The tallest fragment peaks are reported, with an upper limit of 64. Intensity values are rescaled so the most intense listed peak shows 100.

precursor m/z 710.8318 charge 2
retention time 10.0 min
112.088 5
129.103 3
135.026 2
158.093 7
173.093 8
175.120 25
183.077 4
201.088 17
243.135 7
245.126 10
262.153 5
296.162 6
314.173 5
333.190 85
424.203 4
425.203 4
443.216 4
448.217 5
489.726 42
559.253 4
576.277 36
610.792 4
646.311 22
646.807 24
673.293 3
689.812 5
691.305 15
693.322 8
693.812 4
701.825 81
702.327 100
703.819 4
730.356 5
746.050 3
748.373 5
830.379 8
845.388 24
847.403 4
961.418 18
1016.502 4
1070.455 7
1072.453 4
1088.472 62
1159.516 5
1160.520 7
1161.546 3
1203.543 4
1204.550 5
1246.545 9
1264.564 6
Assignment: EALEMRDQDASR
Posterior probability: 0.99
PTMs: none
Error: +5.5 ppm
Backbone bonds with an ion: 11 of 11
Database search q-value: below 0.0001
Neutral mass: 1419.649 Da
What each peak is: imm. R-NH3 112.09; y_1-NH3 158.09; a_2 173.09; y_1 175.12; b_2-H2O 183.08; b_2 201.09; int LE 243.14; y_2-NH3 245.13; y_2 262.15; b_3-H2O 296.16; b_3 314.17; y_3 333.19; y_7^2 424.20; b_4-H2O 425.20; b_4 443.22; y_4 448.22; y_8^2 489.73; y_5-NH3 559.25; y_5 576.28; y_10^2 610.79; y_11^2 646.31; y_11^2 isotope 646.81; y_6-H2O 673.29; y_6 691.31; prec-H2O^2 701.83; prec-H2O^2 isotope 702.33; b_6 730.36; y_7-NH3 830.38; b_7 845.39; y_7 847.40; y_8-NH3 961.42; b_9-H2O 1070.46; b_9 1088.47; b_10 1159.52; b_10 isotope 1160.52; y_10-NH3 1203.54; y_10-NH3 isotope 1204.55; b_11 1246.55

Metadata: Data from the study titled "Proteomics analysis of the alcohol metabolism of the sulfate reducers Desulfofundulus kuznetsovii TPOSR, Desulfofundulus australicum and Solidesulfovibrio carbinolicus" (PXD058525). Conditions of this sample: material: cells; genotype: wild type; treatment: electron donor: ethanol; dose: 20 mM; medium: sulfate basal medium with cobalt and vitamin B12; time: mid-exponential phase. The protease used was trypsin. MS instrument: Orbitrap Exploris 480 | fragmentation: HCD.